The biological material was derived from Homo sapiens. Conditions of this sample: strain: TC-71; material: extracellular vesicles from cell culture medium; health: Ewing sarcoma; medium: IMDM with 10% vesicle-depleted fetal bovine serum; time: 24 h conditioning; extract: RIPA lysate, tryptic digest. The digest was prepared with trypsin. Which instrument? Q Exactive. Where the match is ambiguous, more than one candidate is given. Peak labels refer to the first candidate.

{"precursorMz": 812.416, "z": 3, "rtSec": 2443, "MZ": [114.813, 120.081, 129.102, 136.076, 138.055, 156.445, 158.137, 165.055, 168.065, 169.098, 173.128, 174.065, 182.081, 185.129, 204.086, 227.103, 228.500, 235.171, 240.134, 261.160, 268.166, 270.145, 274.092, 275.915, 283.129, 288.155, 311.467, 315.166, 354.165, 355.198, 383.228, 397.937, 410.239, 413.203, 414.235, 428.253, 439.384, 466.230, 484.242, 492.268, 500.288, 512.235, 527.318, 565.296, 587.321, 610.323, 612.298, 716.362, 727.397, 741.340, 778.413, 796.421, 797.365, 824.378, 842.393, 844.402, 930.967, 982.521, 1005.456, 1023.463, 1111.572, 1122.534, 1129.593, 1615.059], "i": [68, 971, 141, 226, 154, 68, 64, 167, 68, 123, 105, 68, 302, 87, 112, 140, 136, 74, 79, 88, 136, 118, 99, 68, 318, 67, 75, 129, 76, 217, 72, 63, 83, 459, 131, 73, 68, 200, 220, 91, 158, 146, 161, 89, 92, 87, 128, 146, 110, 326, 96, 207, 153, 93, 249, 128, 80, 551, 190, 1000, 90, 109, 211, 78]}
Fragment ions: 182.081: y1, 283.129: y2, 797.365: y6, 1023.463: y8, 512.235: y8++, 1122.534: y9, 414.235: b4, 527.318: b5, 727.397: b7, 982.521: b10, 1129.593: b11, 1005.456: y8-H2O, 169.098: b2-H2O, 268.166: b3-H2O, 796.421: b8-H2O, 1111.572: b11-H2O, 185.129: int(LA), 227.103: int(PE), 261.160: int(FL), 315.166: int(SVQ), 355.198: int(PEK), 428.253: int(SVQL), 484.242: int(PEKE), 500.288: int(PAFLA), 612.298: int(PEKEQ), 741.340: int(PEKEQE), 120.081: imm F, 136.076: imm Y
Candidates, best first:
#1 VSVQLEASPAFLAVPEKEQETY (0.90)
Modifications: none; Chemical formula: C110H171N25O37; Theoretical neutral mass: 2434.2268 Da; Share of listed intensity explained: 63%; Cleavages seen: 10 of 21; Source protein: Alpha-2-macroglobulin (A2M, Q7SIH1); Protein positions: 826-847; Order not shown by the fragments: V1-Q4, E6-A7, S8-A10, L12-A13, P15-E16, K17-E20